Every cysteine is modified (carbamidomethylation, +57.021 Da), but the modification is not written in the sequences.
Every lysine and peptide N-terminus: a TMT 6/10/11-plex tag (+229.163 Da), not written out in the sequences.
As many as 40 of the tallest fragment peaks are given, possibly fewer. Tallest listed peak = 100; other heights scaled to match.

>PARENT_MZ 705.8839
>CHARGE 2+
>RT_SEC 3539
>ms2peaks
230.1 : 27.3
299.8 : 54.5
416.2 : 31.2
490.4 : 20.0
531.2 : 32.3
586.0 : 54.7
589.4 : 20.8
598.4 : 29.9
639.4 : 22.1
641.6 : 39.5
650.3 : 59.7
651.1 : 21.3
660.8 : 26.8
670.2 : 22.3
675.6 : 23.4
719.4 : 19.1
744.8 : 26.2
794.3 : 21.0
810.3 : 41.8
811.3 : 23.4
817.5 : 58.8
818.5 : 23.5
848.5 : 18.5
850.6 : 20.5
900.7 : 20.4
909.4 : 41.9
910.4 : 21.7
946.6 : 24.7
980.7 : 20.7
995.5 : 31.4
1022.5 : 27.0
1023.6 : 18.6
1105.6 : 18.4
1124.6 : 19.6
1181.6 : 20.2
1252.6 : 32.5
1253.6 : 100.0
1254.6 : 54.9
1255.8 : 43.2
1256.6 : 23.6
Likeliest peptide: GEFSCVLTLR
Match probability: 99%
Not ruled out: n/a
Modified residues: only the fixed ones
Calculated monoisotopic mass: 1409.7540 Da
Backbone bonds with an ion: 7 of 9
Precursor neutral mass: 1409.753 Da
Order taken from the database: T8-R10
Peaks accounted for: 416.2 -> b2; 650.3 -> b4; 810.3 -> b5; 811.3 -> b5 isotope; 848.5 -> y7; 909.4 -> b6; 910.4 -> b6 isotope; 995.5 -> y8; 1022.5 -> b7; 1023.6 -> b7 isotope; 1105.6 -> b8-H2O; 1124.6 -> y9

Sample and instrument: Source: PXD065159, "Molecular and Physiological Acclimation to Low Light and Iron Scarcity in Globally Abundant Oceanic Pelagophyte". Taxonomy: Pelagomonas calceolata. Conditions of this sample: strain: CCMP1756; material: cells; medium: Aquil synthetic seawater; mixed conditions: iron replete, deplete and resupply at high and low light, day and night, plus pooled reference; fraction: 3. Digested with trypsin. Tandem mass spectra were obtained on LTQ Orbitrap Velos by means of CID fragmentation. Low-resolution MS/MS; allow 0.5 m/z on fragment masses.